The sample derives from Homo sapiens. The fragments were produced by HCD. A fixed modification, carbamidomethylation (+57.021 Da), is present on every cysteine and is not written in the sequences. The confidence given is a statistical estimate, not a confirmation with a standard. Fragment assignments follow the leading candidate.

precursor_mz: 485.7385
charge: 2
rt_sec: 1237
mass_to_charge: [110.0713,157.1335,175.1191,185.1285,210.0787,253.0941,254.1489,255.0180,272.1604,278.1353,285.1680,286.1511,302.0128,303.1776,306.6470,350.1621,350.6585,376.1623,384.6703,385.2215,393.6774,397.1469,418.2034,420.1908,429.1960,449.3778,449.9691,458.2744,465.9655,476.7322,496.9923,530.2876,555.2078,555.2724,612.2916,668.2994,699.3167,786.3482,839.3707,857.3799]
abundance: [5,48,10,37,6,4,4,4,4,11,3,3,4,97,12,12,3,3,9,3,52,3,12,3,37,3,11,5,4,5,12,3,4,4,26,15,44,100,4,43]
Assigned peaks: 786.3482 [y7], 303.1776 [y2], 393.6774 [y7++], 157.1335 [a2], 699.3167 [y6], 857.3799 [y8], 185.1285 [b2], 429.1960 [y8++], 668.2994 [b7], 306.6470 [y5++], 418.2034 [y3], 350.1621 [y6++], 278.1353 [y4++], 175.1191 [y1], 384.6703 [y7-H2O++], 476.7322 [p-H2O++], 110.0713 [immonium H], 254.1489 [b3-H2O], 272.1604 [b3], 839.3707 [y8-H2O], 253.0941 [int. HD], 285.1680 [y2-H2O], 286.1511 [y2-NH3], 420.1908 [y8-H2O++], 397.1469 [int. SGHD]
Suggested sequence: LASSGHDQR (confidence 99%)
PTMs: none
Monoisotopic mass: 969.4628 Da
Matched intensity: 86%
Cleavages seen: 8 of 8
Precursor neutral mass: 969.462 Da